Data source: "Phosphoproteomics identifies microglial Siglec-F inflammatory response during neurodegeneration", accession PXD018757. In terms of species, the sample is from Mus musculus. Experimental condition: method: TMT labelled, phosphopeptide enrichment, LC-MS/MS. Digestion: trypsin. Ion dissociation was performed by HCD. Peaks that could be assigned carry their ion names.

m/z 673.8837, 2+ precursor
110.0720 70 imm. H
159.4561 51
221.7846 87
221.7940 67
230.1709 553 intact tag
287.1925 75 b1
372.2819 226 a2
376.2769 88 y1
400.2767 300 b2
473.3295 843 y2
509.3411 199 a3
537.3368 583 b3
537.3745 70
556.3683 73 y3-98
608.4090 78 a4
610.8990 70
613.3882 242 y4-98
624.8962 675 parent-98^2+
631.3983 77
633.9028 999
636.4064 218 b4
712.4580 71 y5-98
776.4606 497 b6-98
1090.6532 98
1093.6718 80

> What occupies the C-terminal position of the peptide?
Lysine (K)

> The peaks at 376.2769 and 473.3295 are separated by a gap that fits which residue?
Gap of 97.0526 observed, consistent with residue mass 97.0528 for proline (P).

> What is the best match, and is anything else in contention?
[+229.1629]-GLHVGT[+79.9663]PK[+229.1629]
Posterior probability: 99%
Other contenders: none

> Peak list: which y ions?
y1 and y2.

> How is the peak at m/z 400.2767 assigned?
For m/z 400.2767, the assignment is b2: the first 2 residues (GL), charge 1+.

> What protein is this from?
AP-3 complex subunit beta-2 (Ap3b2, Q9JME5), residues 905 to 912.

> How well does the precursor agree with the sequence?
The m/z calculates to 673.8835, so the error is +0.3 ppm.